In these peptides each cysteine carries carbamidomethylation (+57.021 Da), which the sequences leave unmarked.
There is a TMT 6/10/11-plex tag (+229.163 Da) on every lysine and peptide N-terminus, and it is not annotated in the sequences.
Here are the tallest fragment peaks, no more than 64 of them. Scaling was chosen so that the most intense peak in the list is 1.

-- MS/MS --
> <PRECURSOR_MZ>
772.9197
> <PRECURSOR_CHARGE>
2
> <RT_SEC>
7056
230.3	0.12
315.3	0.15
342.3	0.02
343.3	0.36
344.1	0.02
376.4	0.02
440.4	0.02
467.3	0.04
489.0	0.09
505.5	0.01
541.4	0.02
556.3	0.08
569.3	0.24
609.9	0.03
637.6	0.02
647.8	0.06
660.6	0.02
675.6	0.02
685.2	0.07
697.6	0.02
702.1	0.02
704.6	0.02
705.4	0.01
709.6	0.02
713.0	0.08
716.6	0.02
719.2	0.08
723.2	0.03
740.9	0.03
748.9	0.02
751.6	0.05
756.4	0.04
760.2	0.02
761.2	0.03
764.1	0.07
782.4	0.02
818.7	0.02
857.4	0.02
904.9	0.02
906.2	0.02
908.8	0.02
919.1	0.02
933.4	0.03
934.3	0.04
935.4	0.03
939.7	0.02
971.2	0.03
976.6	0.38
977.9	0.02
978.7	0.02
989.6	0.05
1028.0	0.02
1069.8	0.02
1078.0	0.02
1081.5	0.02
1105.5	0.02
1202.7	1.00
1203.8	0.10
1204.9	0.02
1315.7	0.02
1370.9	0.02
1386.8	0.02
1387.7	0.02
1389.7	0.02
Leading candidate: IPEPPPESFFR, 0.99
Mods: only the fixed ones; Share of listed intensity explained: 66%; Cleavages seen: 4 of 10; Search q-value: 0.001; Protein's organism: Paratrimastix pyriformis; Measured neutral mass: 1543.825 Da; Stretches of unproven order: P2-E3, S8-R11
Matched peaks: 315.3 a1, 343.3 b1, 489.0 y8^2, 541.4 a3, 556.3 y4, 569.3 b3, 685.2 y5, 764.1 parent-18^2, 976.6 y8, 989.6 b7, 1202.7 y10, 1203.8 y10+i

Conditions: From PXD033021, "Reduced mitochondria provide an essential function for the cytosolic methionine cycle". The specimen is from Paratrimastix pyriformis. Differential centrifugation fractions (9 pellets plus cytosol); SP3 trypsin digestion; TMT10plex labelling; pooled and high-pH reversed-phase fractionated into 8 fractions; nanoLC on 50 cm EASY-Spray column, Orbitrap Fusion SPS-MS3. Digestion was done with trypsin. Tandem mass spectra were obtained on Orbitrap Fusion by means of CID fragmentation. Fragment tolerance: 0.5 m/z.